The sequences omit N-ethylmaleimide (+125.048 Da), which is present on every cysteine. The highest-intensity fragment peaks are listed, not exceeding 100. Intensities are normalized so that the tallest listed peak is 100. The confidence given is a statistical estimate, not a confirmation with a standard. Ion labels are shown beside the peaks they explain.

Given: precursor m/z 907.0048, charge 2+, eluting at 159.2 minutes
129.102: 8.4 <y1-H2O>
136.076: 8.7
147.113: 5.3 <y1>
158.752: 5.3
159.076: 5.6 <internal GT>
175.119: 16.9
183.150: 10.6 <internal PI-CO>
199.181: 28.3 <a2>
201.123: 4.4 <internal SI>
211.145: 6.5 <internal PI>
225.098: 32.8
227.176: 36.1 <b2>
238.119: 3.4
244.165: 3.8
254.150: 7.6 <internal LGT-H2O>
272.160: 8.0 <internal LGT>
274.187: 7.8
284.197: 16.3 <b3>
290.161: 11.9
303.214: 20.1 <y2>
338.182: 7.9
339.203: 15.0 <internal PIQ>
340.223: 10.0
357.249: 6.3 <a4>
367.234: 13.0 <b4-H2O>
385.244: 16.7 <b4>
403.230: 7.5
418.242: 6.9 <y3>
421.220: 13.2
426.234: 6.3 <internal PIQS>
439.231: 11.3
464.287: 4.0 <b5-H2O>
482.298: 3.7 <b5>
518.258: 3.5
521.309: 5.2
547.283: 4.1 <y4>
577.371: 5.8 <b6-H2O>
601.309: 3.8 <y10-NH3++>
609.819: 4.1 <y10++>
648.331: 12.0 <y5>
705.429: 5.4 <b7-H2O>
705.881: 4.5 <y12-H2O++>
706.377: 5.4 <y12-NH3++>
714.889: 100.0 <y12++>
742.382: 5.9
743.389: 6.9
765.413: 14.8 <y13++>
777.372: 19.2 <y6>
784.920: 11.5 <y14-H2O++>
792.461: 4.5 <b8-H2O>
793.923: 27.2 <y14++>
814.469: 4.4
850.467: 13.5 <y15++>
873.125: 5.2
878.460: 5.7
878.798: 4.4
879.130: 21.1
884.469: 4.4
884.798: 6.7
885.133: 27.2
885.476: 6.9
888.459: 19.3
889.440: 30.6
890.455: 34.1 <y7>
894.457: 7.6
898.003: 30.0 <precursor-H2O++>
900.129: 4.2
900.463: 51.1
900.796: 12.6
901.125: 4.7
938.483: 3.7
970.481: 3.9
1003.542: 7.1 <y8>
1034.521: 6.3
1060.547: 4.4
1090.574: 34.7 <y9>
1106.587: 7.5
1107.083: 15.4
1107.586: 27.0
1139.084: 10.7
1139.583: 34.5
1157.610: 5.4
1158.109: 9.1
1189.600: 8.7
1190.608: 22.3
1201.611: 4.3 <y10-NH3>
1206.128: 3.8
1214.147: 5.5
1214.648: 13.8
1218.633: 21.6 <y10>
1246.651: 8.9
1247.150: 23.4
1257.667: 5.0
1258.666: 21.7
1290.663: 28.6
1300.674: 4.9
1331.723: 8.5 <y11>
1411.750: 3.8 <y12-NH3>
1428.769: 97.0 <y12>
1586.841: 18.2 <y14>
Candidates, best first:
  ILGTPIQSIIETEDRK: 99%
Precursor error: -2.3 ppm
Explained intensity: 53%
Neutral mass: 1811.995 Da
Residues the ladder does not order: none

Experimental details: The specimen is from Drosophila melanogaster. Proteins were proteolysed with trypsin. Which instrument and fragmentation? Q Exactive Plus and HCD.